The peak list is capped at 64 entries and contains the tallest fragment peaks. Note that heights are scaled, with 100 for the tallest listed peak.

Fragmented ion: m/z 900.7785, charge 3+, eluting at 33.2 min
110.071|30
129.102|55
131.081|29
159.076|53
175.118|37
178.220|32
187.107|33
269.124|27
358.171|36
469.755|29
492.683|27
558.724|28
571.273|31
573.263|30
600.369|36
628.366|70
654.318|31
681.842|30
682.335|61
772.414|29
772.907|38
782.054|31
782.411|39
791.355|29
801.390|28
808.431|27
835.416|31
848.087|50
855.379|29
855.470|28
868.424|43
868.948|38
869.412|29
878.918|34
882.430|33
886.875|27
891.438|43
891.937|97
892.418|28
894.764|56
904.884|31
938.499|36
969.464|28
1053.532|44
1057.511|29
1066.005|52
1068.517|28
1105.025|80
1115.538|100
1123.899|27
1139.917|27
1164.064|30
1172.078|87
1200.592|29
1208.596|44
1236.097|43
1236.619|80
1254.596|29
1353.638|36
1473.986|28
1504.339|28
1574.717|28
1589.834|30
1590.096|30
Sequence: SAAGALVERPC[Carbamidomethyl]PEYFNGVKYNTTR
ID confidence: high, 90%
Chemical formula: C118H182N34O37S; Monoisotopic mass: 2699.3126 Da; Error: +0.4 ppm; Share of listed intensity explained: 32%; Bond coverage: 11 of 23; Measured neutral mass: 2699.314 Da; Order not fixed by the main ion series: S1-A2, G4-A5, E8-R9, P10-E13, Y14-N16, G17-V18, Y20-T23
Annotation: 175.118: y1, 654.318: y5, 782.411: y6, 938.499: y8, 469.755: y8^2+, 681.842: y11^2+, 1066.005: y17^2+, 1115.538: y18^2+, 1172.078: y19^2+, 1236.097: y21^2+, 848.087: y22^3+, 159.076: b2, 358.171: b5, 855.470: b9, 269.124: b4-H2O, 1254.596: b23-H2O^2+, 131.081: a2, 894.764: p-H2O^3+

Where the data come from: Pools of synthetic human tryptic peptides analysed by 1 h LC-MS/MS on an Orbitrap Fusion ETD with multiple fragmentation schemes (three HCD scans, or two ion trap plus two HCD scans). Sample details: run type: standard. The technique used to fragment the peptides was HCD. Origin: chemical peptide synthesis.